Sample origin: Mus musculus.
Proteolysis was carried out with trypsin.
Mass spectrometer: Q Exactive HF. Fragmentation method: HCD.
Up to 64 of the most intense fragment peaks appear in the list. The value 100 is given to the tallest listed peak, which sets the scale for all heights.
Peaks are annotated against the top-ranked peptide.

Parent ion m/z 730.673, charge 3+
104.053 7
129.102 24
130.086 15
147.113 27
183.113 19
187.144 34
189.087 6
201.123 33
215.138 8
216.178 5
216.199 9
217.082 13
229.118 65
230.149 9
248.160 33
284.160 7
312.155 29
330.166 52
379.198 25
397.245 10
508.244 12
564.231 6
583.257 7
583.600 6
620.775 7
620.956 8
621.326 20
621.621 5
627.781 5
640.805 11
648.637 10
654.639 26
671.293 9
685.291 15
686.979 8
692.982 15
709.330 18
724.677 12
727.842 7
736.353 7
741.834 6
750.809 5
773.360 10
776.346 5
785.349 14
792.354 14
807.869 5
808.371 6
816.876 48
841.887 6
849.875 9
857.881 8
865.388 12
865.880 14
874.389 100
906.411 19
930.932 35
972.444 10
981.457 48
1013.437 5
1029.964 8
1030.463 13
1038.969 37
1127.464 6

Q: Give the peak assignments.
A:
- y1 +K, 147.113
- y2 +T, 248.160
- y3 +M, 379.198
- y4 +E, 508.244
- y5 +I, 621.326
- y6 +D, 736.353
- y7 +E, 865.388
- y10^2 +RMQ, 640.805
- y11^2 +H, 709.330
- y13^2 +SQ, 816.876
- y14^2 +D, 874.389
- y15^2 +I, 930.932
- y15^3, 620.956
- y16^2 +T, 981.457
- y16^3, 654.639
- y17^2 +D, 1038.969
- y17^3, 692.982
- b2 +LD, 229.118
- b3 +T, 330.166
- b7, 773.360
- b12^2, 727.842
- b13^2 +D, 785.349
- b14^2 +I, 841.887
- b15^2 +E, 906.411
- y1-18, 129.102
- y1-17, 130.086
- y2-18, 230.149
- y13-18^2, 807.869
- y13-17^2, 808.371
- y14-17^2, 865.880
- y16-18^2, 972.444
- y17-18^2, 1029.964
- y17-17^2, 1030.463
- b3-18, 312.155
- b13-18^2, 776.346
- a2, 201.123
- precursor-18^3, 724.677
- int. TI-28, 187.144
- int. DT-28, 189.087
- int. TI, 215.138
- int. DT, 217.082
- Imm-M, 104.053

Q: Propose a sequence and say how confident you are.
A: LDTIDSQHRMQEDIEMTK
ID confidence: 0.99
Other candidates: none